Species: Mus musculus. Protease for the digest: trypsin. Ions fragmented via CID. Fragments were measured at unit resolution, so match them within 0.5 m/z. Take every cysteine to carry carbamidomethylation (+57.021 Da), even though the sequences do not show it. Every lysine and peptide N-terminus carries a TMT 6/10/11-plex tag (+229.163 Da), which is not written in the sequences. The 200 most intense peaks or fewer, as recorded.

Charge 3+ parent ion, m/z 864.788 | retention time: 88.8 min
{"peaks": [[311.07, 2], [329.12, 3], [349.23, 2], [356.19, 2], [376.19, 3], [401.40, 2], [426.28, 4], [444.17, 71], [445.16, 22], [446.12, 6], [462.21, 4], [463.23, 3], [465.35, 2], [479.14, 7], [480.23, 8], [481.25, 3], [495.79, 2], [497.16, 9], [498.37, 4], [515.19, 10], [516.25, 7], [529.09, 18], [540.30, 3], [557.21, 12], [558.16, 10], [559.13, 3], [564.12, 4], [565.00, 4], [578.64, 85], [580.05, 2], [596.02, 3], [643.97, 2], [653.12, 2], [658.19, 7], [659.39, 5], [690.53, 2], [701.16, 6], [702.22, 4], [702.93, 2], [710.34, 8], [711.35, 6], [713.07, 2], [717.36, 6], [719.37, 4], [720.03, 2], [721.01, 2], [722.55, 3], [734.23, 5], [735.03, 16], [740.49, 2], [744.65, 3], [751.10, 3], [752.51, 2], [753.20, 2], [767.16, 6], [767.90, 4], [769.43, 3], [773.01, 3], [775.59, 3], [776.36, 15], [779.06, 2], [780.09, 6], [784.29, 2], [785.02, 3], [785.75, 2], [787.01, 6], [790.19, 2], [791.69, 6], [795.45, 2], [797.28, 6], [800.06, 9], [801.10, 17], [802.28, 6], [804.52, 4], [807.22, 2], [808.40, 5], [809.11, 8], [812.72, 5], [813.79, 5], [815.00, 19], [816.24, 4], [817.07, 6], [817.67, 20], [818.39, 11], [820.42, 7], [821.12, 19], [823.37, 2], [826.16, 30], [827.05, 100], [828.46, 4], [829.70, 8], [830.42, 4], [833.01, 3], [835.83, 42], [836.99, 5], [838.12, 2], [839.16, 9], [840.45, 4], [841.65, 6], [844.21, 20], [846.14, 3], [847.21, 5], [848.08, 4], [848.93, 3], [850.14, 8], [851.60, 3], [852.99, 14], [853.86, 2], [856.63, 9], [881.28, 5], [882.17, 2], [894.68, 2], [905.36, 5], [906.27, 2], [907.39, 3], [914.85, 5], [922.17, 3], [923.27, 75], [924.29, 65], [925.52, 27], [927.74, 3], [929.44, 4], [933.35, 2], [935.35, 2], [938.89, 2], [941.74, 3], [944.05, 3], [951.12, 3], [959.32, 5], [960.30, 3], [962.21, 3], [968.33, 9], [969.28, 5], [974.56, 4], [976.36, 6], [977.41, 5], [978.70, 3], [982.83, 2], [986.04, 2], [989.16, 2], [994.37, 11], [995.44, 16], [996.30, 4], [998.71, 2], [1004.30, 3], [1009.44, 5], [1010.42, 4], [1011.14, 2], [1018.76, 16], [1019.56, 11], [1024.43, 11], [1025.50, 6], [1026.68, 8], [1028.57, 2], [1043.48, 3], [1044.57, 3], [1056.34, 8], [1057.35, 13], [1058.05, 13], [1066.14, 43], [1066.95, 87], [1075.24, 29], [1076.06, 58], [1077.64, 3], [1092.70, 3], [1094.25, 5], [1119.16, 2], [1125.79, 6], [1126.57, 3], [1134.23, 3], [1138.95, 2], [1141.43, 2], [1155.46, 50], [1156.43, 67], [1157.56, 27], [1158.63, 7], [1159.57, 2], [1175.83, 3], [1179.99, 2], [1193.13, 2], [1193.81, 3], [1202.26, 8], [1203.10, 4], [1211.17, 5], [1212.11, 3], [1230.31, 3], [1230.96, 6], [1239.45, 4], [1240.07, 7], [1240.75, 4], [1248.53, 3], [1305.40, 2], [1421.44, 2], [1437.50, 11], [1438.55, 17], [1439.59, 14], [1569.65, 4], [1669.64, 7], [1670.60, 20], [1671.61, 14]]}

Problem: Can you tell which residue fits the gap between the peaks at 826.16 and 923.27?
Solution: With a residue mass of 97.05, proline (P) matches the gap of 97.11.

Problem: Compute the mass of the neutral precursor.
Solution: The m/z less the proton mass (1.00728), all multiplied by 3, is 2591.342 Da.

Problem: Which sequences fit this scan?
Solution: EVGWVQQVPNTTTPPATLPSSGP
Estimated confidence: 0.99

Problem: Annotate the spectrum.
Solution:
| m/z | ion |
|---|---|
| 923.27 | y10+ |
| 444.17 | y5+ |
| 1155.46 | b8+ |
| 1066.14 | b18-H2O++ |
| 835.83 | b13++ |
| 826.16 | y9+ |
| 1075.24 | b18++ |
| 445.16 | y5+ isotope |
| 1018.76 | b17++ |
| 557.21 | y6+ |
| 1024.43 | y11+ |
| 1437.50 | y15+ |
| 515.19 | b3+ |
| 968.33 | b16++ |
| 497.16 | b3-H2O+ |
| 800.06 | b5+ |
| 1056.34 | b7+ |
| 1669.64 | b13+ |
| 658.19 | y7+ |
| 701.16 | b4+ |
| 1025.50 | y11+ isotope |

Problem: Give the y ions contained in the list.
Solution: y5, y6, y7, y9, y10, y11 and y15.